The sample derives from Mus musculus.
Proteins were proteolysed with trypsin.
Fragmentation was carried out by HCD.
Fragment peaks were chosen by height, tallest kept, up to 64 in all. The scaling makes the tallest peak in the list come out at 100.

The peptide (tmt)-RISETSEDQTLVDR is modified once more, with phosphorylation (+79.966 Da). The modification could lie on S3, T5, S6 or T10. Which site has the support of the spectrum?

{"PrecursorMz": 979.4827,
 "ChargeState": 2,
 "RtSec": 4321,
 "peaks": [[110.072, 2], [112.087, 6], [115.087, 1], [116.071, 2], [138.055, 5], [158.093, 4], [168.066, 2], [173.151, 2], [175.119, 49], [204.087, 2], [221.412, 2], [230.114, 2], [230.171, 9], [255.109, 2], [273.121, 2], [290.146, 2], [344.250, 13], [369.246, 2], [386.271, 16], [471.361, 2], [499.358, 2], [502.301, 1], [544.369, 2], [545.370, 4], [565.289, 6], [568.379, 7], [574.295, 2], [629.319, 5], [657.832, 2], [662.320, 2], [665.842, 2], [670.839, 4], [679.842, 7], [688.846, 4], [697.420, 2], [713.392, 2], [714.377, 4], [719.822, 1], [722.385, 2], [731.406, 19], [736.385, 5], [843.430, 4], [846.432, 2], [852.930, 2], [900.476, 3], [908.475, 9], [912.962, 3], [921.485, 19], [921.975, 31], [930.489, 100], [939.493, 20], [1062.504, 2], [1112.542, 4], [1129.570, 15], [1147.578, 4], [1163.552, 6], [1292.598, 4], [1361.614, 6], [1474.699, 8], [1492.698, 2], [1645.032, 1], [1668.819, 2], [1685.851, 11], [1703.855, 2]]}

Modification site S3, peptide (tmt)-RIS(ph)ETSEDQTLVDR. For y10 at 1163.552 and y11 at 1292.598, S3 gives a match and placement on T5 gives none. The evidence from y9 at 1062.504, y10 at 1163.552 and y11 at 1292.598 fits S3 and not S6. Putting the modification on S3 matches y6 at 731.406, y10 at 1163.552 and y11 at 1292.598; putting it on T10 does not.

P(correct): 0.99
Peak assignments: 175.119 y1, 290.146 y2, 502.301 y4, 731.406 y6, 846.432 y7, 1062.504 y9, 1163.552 y10, 1292.598 y11, 386.271 b1, 499.358 b2, 1668.819 b12, 158.093 y1-NH3, 273.121 y2-NH3, 713.392 y6-H2O, 714.377 y6-NH3, 1361.614 y12-H3PO4, 1474.699 y13-H3PO4, 568.379 b3-H3PO4, 697.420 b4-H3PO4, 1129.570 b8-H3PO4, 565.289 b8-H3PO4^2, 629.319 b9-H3PO4^2, 679.842 b10-H3PO4^2, 719.822 b10-H2O^2, 736.385 b11-H3PO4^2, 1685.851 b13-H3PO4, 843.430 b13-H3PO4^2, 471.361 a2, 930.489 prec-H3PO4^2, 230.114 QT internal, 112.087 immonium R-NH3, 230.171 whole tag